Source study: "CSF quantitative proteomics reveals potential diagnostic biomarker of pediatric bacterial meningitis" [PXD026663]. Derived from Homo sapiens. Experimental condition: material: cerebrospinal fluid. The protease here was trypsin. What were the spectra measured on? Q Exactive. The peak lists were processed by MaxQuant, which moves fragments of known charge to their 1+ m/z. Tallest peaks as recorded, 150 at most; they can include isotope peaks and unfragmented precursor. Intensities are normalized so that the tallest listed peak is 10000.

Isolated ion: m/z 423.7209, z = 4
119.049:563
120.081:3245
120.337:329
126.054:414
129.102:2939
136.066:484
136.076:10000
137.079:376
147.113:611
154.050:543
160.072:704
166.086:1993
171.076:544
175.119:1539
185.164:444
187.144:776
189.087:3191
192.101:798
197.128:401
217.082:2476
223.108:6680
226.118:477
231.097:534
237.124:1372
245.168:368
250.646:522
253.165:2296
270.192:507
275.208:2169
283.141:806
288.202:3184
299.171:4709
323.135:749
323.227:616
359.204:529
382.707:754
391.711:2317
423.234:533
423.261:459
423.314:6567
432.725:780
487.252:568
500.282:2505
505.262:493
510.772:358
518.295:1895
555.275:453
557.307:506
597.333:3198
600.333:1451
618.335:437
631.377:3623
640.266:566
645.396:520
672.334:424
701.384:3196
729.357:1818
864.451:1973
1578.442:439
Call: LRTEGDGVYTLN(-17.03)DKK, probability 70%
Marked peaks:
- y1-H2O, 129.102
- imm. Y, 136.076
- imm. Y 13C, 137.079
- y1, 147.113
- b4(2+), 250.646
- b2-NH3, 253.165
- b2, 270.192
- y2, 275.208
- y7(2+), 432.725
- y4, 487.252
- b4, 500.282
- y9(2+), 510.772
- b5, 557.307
- y5, 600.333
- b6, 672.334
- y6, 701.384
- b7, 729.357
- y7, 864.451